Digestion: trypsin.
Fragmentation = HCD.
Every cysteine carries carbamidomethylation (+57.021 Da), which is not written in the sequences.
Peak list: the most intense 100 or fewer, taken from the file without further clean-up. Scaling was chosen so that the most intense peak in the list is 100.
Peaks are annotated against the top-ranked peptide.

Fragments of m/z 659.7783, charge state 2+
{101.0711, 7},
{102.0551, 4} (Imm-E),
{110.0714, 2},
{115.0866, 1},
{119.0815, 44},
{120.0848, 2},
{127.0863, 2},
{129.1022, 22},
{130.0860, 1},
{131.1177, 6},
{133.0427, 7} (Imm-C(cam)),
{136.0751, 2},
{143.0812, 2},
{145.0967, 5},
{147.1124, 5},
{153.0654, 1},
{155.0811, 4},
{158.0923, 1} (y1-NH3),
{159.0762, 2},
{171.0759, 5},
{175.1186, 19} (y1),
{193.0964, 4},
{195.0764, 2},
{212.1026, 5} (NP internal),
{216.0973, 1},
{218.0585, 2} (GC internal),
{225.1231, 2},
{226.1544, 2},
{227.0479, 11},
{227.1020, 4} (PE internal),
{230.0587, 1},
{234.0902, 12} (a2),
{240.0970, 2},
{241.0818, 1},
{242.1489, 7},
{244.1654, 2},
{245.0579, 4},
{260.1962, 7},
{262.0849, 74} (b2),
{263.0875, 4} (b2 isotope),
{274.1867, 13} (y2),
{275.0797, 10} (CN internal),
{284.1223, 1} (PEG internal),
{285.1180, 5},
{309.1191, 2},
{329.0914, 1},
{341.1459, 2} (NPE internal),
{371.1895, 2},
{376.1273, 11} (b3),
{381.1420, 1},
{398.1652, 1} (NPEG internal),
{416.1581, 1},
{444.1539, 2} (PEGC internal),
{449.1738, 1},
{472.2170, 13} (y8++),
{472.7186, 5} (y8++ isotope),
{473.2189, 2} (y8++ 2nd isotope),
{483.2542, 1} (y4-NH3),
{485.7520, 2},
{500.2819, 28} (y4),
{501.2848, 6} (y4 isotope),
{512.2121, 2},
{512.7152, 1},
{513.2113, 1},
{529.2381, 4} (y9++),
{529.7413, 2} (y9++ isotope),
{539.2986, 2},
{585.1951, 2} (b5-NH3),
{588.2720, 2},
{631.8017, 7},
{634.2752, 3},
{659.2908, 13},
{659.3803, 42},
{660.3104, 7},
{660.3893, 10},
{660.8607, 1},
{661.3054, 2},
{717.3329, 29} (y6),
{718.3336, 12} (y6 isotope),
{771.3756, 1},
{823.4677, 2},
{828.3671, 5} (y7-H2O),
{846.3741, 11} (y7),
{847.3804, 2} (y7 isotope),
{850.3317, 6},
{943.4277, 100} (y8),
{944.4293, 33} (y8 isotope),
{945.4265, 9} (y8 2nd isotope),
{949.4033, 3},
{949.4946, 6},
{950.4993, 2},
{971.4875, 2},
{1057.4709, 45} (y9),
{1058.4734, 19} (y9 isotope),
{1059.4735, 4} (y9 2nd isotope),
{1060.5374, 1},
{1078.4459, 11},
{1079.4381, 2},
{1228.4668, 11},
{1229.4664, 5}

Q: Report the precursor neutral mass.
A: Using (m/z − 1.00728) × 2, the mass is 1317.542 Da.

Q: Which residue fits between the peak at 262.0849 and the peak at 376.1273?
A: The gap amounts to 114.0424; the matching residue is asparagine (N) at residue mass 114.0429.

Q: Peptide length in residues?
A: 11 amino acid residues.

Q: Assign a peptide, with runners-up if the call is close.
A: TCNPEGCPEVR, probability 0.99
Further peaks fit a co-eluting peptide: LQEVECEEQR, charge 2, m/z 660.30; its peaks: 242.1489 -> b2, 371.1895 -> b3, 850.3317 -> y6, 949.4033 -> y7, 1078.4459 -> y8